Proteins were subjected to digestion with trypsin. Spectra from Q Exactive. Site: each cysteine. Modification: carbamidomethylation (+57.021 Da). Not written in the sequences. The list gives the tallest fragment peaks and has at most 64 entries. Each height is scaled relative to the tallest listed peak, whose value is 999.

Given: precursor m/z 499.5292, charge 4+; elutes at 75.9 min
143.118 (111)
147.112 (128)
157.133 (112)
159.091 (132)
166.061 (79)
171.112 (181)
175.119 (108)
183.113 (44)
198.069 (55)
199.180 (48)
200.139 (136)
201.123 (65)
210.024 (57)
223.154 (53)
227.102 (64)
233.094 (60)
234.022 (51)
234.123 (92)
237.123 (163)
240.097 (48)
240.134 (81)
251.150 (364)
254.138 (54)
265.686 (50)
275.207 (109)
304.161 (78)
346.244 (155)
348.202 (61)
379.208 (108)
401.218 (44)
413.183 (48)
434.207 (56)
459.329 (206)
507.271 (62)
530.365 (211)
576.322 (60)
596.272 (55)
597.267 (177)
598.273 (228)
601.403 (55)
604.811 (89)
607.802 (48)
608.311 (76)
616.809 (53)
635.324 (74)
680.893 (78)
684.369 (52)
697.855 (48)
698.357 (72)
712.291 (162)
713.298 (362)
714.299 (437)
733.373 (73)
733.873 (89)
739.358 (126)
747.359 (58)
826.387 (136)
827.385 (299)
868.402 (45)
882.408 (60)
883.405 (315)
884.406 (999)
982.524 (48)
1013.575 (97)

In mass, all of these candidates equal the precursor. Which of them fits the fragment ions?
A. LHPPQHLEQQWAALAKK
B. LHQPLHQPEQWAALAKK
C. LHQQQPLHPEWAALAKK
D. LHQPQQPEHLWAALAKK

C = LHQQQPLHPEWAALAKK.

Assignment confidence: firm
Marked peaks: 147.112 y1, 275.207 y2, 346.244 y3, 459.329 y4, 530.365 y5, 265.686 y5(2+), 601.403 y6, 1013.575 y9, 680.893 y12(2+), 251.150 b2, 379.208 b3, 507.271 b4, 254.138 b4(2+), 635.324 b5, 982.524 b8, 604.811 b10(2+), 697.855 b11(2+), 733.373 b12(2+), 223.154 a2, 348.202 PLH internal, 413.183 PEW internal, 159.091 W immonium, 698.357 b11(2+) M+1, 733.873 b12(2+) M+1